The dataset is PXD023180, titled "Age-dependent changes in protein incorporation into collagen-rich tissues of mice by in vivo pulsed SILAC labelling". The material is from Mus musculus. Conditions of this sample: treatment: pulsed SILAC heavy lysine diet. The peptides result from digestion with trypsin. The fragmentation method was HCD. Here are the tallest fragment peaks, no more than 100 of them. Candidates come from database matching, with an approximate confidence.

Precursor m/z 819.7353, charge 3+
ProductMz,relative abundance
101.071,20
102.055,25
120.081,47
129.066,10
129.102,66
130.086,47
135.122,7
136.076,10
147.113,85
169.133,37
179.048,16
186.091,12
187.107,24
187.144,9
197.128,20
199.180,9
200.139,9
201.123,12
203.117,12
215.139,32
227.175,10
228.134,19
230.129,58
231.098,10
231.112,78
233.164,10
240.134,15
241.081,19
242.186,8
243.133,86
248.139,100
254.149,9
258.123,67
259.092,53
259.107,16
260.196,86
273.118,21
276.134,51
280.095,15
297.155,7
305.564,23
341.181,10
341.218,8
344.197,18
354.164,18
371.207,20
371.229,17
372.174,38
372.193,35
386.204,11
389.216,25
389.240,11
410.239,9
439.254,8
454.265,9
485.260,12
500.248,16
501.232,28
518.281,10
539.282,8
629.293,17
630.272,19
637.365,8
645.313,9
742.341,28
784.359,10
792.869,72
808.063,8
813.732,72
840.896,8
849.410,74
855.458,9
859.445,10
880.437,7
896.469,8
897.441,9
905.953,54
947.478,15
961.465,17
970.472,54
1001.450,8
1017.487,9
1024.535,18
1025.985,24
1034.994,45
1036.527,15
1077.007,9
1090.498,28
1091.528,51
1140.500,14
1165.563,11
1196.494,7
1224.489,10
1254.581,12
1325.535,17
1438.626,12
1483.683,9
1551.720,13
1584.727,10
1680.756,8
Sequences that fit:
1. QFLEELLTTQCDRFSQEEIK | 99%
Formula: C107H169N27O37S; Calculated mass: 2456.1893 Da; Error: -2.1 ppm; Intensity explained: 72%; Bond coverage: 13 of 19; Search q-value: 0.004; Neutral mass: 2456.184 Da
Ions assigned:
* 248.139 = a(2)
* 243.133 = int(LE)
* 260.196 = y(2)
* 147.113 = y(1)
* 849.410 = y(14)^2+
* 813.732 = prec-H2O^3+
* 792.869 = y(13)^2+
* 258.123 = b(2)-H2O
* 129.102 = y(1)-H2O
* 905.953 = y(15)^2+
* 970.472 = b(16)^2+
* 259.092 = int(EE)
* 276.134 = b(2)
* 1091.528 = y(18)^2+
* 130.086 = y(1)-NH3
* 120.081 = F immonium
* 1034.994 = b(17)^2+
* 372.174 = int(LEE)
* 372.193 = b(3)-NH3
* 215.139 = int(LT)
* 1090.498 = b(18)-H2O^2+
* 501.232 = b(4)-NH3
* 742.341 = y(12)^2+
* 102.055 = E immonium
* 389.216 = b(3)
* 1025.985 = b(17)-H2O^2+
* 101.071 = a(1)
* 197.128 = int(LT-H2O)
* 371.207 = b(3)-H2O
* 241.081 = int(EE-H2O)
* 630.272 = b(5)-NH3
* 354.164 = int(LEE-H2O)
* 629.293 = b(5)-H2O
* 371.229 = y(3)-H2O
* 961.465 = b(16)-H2O^2+
* 500.248 = b(4)-H2O
* 259.107 = b(2)-NH3
* 1036.527 = y(8)
* 485.260 = int(LEEL)
* 1254.581 = y(10)
* 389.240 = y(3)
* 227.175 = int(LL)
* 784.359 = y(13)-NH3^2+
* 1584.727 = y(13)
* 518.281 = y(4)
* 231.098 = int(EE-CO)
* 855.458 = b(7)-H2O
* 1483.683 = y(12)
* 897.441 = b(15)-H2O^2+
* 199.180 = int(LL-CO)
* 187.144 = int(LT-CO)
* 242.186 = y(2)-H2O
* 840.896 = y(14)-NH3^2+
* 880.437 = y(7)